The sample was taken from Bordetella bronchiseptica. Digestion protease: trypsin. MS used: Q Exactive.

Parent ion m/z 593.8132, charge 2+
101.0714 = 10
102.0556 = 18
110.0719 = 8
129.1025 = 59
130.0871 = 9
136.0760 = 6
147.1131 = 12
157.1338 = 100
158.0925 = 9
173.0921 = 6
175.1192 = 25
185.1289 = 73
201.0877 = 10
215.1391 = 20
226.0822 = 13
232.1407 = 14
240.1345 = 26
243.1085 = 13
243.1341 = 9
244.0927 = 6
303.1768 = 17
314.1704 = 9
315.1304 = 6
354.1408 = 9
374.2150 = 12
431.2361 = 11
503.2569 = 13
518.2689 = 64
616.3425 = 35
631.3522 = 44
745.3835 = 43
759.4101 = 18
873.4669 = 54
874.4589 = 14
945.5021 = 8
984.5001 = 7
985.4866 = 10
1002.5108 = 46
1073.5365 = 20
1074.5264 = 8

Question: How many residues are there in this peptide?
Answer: Length: 11 residues.

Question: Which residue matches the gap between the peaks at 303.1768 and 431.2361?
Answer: The step is 128.0593; glutamine (Q) has residue mass 128.0586 and matches it.

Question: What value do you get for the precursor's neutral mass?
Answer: The neutral mass is 1185.612 Da, from (m/z − 1.00728) × 2.

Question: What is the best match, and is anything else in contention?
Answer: IAENQLSQAGR
ID confidence: almost certain

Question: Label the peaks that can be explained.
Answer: 175.12 (y1); 232.14 (y2); 303.18 (y3); 431.24 (y4); 518.27 (y5); 631.35 (y6); 759.41 (y7); 1073.54 (y10); 185.13 (b2); 314.17 (b3); 158.09 (y1-NH3); 157.13 (a2); 173.09 (internal AE-CO); 201.09 (internal AE); 226.08 (internal EN-H2O); 243.11 (internal NQ); 244.09 (internal EN); 315.13 (internal AEN); 101.07 (immonium Q); 102.06 (immonium E)
Looks chimeric with: ALEKELEQAR, 2+, precursor 593.83. Ions: 374.22 (y3); 503.26 (y4); 616.34 (y5); 745.38 (y6)